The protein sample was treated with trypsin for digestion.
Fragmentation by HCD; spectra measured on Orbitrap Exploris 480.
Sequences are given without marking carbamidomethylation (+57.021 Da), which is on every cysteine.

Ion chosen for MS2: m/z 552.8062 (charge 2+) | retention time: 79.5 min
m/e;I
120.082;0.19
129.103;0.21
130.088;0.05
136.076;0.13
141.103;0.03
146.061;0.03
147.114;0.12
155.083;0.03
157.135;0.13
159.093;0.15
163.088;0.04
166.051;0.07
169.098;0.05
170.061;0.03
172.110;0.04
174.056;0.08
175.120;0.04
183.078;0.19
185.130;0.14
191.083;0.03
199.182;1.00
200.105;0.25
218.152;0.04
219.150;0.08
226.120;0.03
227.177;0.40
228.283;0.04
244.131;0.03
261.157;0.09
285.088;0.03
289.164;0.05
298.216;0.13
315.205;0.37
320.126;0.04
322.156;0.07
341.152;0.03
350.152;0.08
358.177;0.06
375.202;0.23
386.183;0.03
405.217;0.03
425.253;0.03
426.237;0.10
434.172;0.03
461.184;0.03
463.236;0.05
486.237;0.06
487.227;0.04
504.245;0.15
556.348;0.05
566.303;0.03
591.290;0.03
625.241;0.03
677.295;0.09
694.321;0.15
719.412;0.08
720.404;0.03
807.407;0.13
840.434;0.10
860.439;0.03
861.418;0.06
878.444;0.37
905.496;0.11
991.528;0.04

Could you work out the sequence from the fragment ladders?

Neutral precursor mass: 1103.598 Da, from m/z 552.8062 at charge 2+.

y series, reading in from the C-terminus, initial value water plus a proton (19.018):
y1 147.114: +128.096 = K
y2 261.157: +114.043 = N
y3 375.202: +114.045 = N
y4 504.245: +129.043 = E
y5 694.321: +190.076 = W(+3.99)
y6 807.407: +113.086 = L/I
y7 878.444: +71.037 = A
y8 991.528: +113.084 = L/I
From: last y ion; to: whole peptide (MH+); difference: 113.08 = L/I

Start at 1.007 (a proton) and follow the b series from the N-terminus:
b2 227.177: +226.170 = possibly L/I + L/I
b3 298.216: +71.039 = A

LIALW(+3.99)ENNK matches; calculated mass 1103.598 Da. The masses do not tell L from I, so that choice is not read from the ladders.

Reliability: good, 90%
Interpreted peaks: 199.182 a2; 227.177 b2; 878.444 y7; 375.202 y3; 129.103 y1-H2O; 694.321 y5; 504.245 y4; 159.093 immonium W; 185.130 internal IA; 807.407 y6; 298.216 b3; 157.135 internal IA-CO; 147.114 y1; 677.295 y5-NH3; 261.157 y2; 486.237 y4-H2O; 861.418 y7-NH3; 358.177 y3-NH3; 130.088 y1-NH3; 320.126 internal W(+3.99)E; 991.528 y8; 434.172 internal W(+3.99)EN; 244.131 y2-NH3; 860.439 y7-H2O